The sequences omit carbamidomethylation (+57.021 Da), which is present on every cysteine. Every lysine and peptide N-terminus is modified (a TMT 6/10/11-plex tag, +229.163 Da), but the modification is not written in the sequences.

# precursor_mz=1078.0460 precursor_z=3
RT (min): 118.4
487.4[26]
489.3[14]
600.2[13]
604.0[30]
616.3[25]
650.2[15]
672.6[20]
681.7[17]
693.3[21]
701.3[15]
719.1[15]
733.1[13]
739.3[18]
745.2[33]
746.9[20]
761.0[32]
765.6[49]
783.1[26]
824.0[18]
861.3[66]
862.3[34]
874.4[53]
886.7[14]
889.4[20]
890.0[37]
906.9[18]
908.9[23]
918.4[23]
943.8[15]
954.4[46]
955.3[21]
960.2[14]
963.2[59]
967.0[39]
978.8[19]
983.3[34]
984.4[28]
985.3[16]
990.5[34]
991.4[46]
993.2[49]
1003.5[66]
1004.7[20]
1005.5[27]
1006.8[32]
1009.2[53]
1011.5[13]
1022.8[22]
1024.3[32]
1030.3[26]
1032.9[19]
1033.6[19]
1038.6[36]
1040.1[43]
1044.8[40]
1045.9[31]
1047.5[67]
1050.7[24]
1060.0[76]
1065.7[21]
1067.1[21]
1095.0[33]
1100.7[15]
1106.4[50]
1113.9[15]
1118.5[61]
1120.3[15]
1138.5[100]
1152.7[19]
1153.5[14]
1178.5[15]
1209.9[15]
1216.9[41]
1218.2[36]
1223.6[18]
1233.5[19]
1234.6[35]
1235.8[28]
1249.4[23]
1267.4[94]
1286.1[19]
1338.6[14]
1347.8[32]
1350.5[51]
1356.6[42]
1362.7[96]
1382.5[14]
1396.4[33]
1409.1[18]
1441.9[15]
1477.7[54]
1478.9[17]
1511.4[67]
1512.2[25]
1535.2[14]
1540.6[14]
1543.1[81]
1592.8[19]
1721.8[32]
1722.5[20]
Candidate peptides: {"SVAEEEEDDEDDEDEEEDEDEEDEE": "confident, 99%"}
Theoretical neutral mass: 3231.1229 Da
Mass error: -2.1 ppm
Bonds covered: 18 of 24
Protein: Nucleolin (Ncl, P13383)
Fragment assignments:
487.4 b3
616.3 b4
650.2 y5
861.3 b13^2
874.4 b6
983.3 b15^2
1003.5 b7
1009.2 y8
1118.5 b8
1120.3 y9-H2O
1138.5 y9
1233.5 b9
1234.6 b19^2
1249.4 y10-H2O
1267.4 y10
1356.6 b21^2
1362.7 b10
1396.4 y11
1477.7 b11
1478.9 b11 M+1
1511.4 y12
1543.1 b24^2
1592.8 b12
1721.8 b13

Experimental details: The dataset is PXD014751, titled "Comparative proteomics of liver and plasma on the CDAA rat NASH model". The biological source of the sample is Rattus norvegicus. Sample conditions: strain: Han Wistar (RjHan:WI); time: 12 weeks on diet; diet: CDAA and CSAA animals mixed in one TMT plex. Proteins were digested with trypsin. Spectra were acquired by CID fragmentation; the instrument was Orbitrap Fusion Lumos. Expect fragment mass errors of up to 0.5 m/z.